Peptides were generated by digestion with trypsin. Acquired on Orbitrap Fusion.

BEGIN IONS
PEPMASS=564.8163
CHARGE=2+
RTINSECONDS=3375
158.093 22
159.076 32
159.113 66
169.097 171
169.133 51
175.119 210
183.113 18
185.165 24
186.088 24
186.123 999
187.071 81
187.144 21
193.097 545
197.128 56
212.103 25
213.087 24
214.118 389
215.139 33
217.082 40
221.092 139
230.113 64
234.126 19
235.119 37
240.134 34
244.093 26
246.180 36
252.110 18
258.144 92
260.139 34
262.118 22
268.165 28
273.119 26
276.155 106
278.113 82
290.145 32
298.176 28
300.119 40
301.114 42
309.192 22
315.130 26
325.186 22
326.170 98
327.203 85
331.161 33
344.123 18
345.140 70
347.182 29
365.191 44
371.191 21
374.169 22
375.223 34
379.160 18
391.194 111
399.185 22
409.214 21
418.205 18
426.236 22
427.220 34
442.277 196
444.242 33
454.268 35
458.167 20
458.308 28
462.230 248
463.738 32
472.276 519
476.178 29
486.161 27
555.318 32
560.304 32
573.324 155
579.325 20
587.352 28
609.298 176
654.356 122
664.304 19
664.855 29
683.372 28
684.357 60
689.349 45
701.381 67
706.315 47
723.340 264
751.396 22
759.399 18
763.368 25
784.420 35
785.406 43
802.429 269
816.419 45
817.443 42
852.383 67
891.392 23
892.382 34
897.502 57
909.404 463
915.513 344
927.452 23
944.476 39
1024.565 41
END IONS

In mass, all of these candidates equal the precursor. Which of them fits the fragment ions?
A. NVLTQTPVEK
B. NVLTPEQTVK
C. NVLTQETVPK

Candidate A: NVLTQTPVEK. Match counts for b and y ions: 9 for A, 7 for B and 6 for C.

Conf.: firm
Annotation: 169.133 = PV-28 internal; 186.123 = a2; 187.144 = LT-28 internal; 197.128 = PV internal; 212.103 = TQ-18 internal; 214.118 = b2; 215.139 = LT internal; 230.113 = TQ internal; 258.144 = y2-18; 276.155 = y2; 298.176 = TPV internal; 309.192 = b3-18; 326.170 = PVE internal; 327.203 = b3; 331.161 = TQT internal; 375.223 = y3; 426.236 = QTPV internal; 427.220 = TPVE internal; 444.242 = LTQT internal; 454.268 = y4-18; 472.276 = y4; 555.318 = y5-18; 573.324 = y5; 683.372 = y6-18; 684.357 = y6-17; 701.381 = y6; 784.420 = y7-18; 785.406 = y7-17; 802.429 = y7; 897.502 = y8-18; 915.513 = y8
Likely co-fragmented peptide: GYGENFATDR, 2+, precursor 565.25. Ions: 175.119 = y1; 221.092 = b2; 278.113 = b3; 290.145 = y2; 391.194 = y3; 462.230 = y4; 609.298 = y5; 723.340 = y6; 852.383 = y7; 909.404 = y8